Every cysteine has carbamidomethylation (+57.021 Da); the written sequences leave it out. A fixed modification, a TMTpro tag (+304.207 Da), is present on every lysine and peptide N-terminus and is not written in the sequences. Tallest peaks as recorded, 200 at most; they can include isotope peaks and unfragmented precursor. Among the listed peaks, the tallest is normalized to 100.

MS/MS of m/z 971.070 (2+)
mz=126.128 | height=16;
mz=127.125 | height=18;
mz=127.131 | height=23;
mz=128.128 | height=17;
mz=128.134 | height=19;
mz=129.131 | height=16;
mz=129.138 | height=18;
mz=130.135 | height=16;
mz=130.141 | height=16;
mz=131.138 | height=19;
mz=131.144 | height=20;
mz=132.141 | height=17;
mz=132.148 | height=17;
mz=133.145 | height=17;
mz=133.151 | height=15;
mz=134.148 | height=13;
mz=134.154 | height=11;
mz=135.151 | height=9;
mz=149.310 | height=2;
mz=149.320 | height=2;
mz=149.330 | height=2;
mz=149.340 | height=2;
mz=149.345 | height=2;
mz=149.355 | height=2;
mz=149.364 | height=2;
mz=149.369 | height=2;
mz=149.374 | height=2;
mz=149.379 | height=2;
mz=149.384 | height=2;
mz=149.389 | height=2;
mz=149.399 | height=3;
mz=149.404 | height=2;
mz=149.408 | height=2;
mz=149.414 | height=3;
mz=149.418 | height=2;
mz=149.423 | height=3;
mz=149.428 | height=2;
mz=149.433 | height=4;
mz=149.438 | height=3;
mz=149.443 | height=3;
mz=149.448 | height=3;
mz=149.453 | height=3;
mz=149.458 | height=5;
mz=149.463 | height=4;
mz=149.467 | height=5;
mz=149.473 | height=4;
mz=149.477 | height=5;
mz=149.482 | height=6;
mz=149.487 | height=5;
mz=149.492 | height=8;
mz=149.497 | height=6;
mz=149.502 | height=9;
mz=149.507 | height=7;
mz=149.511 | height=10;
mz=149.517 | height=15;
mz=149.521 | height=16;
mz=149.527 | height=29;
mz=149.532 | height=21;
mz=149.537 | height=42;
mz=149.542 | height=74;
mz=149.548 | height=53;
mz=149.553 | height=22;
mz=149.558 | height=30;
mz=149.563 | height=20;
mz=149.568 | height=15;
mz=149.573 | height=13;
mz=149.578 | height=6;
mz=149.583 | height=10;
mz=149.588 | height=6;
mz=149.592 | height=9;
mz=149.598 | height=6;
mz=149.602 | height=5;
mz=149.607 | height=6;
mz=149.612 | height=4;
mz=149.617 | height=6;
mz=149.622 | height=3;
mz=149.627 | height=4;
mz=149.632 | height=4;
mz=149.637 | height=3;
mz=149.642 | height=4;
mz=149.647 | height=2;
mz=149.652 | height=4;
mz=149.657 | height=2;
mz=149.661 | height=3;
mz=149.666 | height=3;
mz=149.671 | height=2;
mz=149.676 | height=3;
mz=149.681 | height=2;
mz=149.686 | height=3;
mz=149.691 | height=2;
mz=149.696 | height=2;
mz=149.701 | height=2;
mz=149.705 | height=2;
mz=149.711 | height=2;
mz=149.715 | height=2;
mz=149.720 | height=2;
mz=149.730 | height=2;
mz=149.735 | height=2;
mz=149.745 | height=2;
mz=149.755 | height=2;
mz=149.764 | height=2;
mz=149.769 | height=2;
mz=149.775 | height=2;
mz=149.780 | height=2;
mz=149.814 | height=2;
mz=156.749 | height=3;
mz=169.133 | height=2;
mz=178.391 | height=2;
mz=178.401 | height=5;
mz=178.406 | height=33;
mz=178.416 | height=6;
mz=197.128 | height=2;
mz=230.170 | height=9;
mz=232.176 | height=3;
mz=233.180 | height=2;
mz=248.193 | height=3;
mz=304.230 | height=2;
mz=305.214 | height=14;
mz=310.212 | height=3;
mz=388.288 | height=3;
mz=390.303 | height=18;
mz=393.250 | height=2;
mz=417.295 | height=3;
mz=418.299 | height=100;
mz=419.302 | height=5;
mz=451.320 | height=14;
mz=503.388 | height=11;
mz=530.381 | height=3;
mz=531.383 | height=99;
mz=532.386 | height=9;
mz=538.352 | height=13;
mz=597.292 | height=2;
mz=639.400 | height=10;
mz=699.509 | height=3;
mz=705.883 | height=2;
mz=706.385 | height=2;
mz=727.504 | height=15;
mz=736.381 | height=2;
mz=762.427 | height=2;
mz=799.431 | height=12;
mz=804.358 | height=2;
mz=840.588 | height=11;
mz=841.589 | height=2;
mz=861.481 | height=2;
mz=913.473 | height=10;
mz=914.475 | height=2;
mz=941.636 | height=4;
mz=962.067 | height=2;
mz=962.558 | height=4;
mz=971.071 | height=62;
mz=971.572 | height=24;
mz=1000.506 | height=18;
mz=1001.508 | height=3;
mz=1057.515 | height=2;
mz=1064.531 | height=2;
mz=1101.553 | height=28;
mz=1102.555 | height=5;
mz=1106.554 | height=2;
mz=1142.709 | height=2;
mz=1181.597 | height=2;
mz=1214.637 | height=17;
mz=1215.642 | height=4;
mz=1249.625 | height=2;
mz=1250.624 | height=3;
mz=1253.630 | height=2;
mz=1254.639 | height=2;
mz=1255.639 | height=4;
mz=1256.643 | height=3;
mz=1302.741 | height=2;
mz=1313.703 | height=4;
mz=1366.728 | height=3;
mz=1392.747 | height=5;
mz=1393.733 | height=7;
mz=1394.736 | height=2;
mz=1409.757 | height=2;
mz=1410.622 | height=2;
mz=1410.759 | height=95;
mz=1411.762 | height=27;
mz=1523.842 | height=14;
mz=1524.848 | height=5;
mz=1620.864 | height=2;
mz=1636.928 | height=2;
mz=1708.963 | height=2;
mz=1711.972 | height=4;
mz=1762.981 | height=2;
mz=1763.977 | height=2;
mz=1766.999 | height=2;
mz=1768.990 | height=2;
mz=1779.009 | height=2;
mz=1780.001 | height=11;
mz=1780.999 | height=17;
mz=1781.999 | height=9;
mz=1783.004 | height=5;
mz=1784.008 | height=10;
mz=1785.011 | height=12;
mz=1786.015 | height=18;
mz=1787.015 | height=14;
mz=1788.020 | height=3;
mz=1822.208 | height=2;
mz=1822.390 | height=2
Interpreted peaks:
y1: 451.320
y2: 538.352
y3: 639.400
y4: 799.431
y5: 913.473
y6: 1000.506
y7: 1101.553
y8: 1214.637
y9: 1313.703
y10: 1410.759
y10 2+: 705.883
y11: 1523.842
y11 2+: 762.427
b1: 418.299
b2: 531.383
b4: 727.504
b5: 840.588
b6: 941.636
b8: 1142.709
b9: 1302.741
y10-H2O: 1392.747
y10-NH3: 1393.733
a1: 390.303
a2: 503.388
a4: 699.509
precursor-H2O 2+: 962.067
precursor-NH3 2+: 962.558
precursor 2+: 971.071
int(PV-CO): 169.133
int(PV): 197.128
int(IPV): 310.212
intact tag: 305.214
reporter ion: 126.128
reporter ion: 127.125
reporter ion: 127.131
reporter ion: 128.128
reporter ion: 128.134
reporter ion: 129.131
reporter ion: 129.138
reporter ion: 130.135
reporter ion: 130.141
reporter ion: 131.138
reporter ion: 131.144
reporter ion: 132.141
reporter ion: 132.148
reporter ion: 133.145
reporter ion: 133.151
reporter ion: 134.148
reporter ion: 134.154
reporter ion: 135.151
b1 iso1: 419.302
b2 iso1: 532.386
y10 2+ iso1: 706.385
b5 iso1: 841.589
y5 iso1: 914.475
precursor 2+ iso1: 971.572
y6 iso1: 1001.508
y7 iso1: 1102.555
y8 iso1: 1215.642
y10-NH3 iso1: 1394.736
y10 iso1: 1411.762
y11 iso1: 1524.848
Top hit: LIPVITSNCTSK (prob. 99%)
Elemental formula: C73[13C]14H151N17[15N]4O25S; Monoisotopic mass: 1940.1262 Da; Explained intensity: 54%; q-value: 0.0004; Protein's organism: Homo sapiens; Observed mass: 1940.125 Da

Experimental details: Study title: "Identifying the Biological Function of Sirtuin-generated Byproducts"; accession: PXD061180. The sample was taken from Homo sapiens. Experimental condition: strain: HCT116; material: cell lysate; extract: soluble fraction after 48-58 °C heat gradient; multiplexed treatments: water control, O-acetyl-ADP-ribose, ADP-ribose, nicotinamide, NAD, AMP (1 mM each). Proteolytic enzyme: trypsin. Data were collected with HCD fragmentation on Orbitrap Fusion Lumos.